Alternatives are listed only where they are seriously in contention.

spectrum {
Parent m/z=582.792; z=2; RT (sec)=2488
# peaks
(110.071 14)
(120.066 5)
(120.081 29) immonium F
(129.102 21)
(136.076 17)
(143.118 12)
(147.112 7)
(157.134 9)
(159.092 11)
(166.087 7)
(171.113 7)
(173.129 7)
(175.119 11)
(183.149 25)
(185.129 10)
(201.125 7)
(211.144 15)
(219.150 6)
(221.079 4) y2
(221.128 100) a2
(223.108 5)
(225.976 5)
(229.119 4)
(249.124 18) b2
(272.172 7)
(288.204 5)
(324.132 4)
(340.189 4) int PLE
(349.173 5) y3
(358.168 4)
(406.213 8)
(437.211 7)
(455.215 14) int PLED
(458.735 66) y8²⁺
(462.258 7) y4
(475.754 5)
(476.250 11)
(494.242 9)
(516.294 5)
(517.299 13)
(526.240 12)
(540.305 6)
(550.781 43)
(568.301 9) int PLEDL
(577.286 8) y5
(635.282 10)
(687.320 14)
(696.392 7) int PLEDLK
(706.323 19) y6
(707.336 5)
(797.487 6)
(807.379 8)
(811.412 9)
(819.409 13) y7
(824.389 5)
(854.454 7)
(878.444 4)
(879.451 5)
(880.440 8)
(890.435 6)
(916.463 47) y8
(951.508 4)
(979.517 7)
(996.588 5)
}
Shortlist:
1. TFPLEDLKDS 0.99
Mods: none
Explained intensity: 44%
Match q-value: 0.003
Order not shown by the fragments: T1-F2, D9-S10

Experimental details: The origin of the sample is Scophthalmus maximus. Sample conditions: material: liver lipid droplets; time: 48 hours post-injection; treatment: PBS injection (control). Digestion: trypsin. The spectra come from Q Exactive HF, and fragmentation was by HCD.